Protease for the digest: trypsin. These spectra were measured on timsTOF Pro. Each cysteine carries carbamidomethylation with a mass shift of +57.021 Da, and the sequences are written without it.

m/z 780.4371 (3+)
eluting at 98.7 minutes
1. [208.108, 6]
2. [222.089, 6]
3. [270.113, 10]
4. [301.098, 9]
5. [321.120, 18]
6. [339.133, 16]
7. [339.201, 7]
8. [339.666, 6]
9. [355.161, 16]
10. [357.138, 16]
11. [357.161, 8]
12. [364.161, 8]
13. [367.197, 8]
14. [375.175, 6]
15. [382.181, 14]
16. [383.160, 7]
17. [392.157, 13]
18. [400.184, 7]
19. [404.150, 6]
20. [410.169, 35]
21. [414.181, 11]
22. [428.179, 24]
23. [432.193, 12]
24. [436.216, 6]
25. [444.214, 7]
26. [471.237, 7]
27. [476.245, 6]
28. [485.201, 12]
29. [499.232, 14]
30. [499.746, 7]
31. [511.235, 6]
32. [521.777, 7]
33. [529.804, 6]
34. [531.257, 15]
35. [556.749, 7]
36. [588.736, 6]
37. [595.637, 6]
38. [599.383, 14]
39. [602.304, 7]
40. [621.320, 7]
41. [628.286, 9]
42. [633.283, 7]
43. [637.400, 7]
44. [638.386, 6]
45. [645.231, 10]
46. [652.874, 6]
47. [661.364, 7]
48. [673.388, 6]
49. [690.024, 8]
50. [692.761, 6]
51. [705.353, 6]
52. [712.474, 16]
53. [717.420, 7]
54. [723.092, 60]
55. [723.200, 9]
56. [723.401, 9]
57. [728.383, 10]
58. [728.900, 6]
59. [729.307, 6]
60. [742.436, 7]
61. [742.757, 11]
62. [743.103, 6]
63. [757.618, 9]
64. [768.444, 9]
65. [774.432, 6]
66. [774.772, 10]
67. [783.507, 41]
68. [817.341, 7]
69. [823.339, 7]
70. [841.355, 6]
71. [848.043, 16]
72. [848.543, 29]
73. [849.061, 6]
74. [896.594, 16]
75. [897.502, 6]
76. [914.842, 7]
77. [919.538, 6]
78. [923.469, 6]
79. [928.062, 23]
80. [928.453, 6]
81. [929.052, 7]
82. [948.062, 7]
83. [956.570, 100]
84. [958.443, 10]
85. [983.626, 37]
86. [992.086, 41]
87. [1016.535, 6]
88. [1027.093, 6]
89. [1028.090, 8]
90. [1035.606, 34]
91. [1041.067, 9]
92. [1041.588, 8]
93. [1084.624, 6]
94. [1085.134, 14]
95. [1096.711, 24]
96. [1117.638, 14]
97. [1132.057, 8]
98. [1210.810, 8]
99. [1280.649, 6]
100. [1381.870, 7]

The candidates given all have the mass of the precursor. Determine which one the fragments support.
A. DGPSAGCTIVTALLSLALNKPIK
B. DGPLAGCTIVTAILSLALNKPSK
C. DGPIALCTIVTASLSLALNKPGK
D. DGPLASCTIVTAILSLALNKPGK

(A)

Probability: 99%
Fragment matches:
270.113	b3
339.133	b4-H2O
357.138	b4
400.184	a5
410.169	b5-H2O
428.179	b5
432.193	internal-GCTI
485.201	b6
599.383	y5
645.231	b7
712.474	y6
723.092	y21+++
774.432	precursor-H2O+++
774.772	precursor-NH3+++
783.507	y7
841.355	b9-H2O
848.043	y16++
848.543	y16++ iso1
896.594	y8
919.538	y17-NH3++
928.062	y17++
948.062	y18-NH3++
956.570	y18++
958.443	b10
983.626	y9
992.086	y19++
1027.093	y20-NH3++
1035.606	y20++
1096.711	y10
1381.870	y13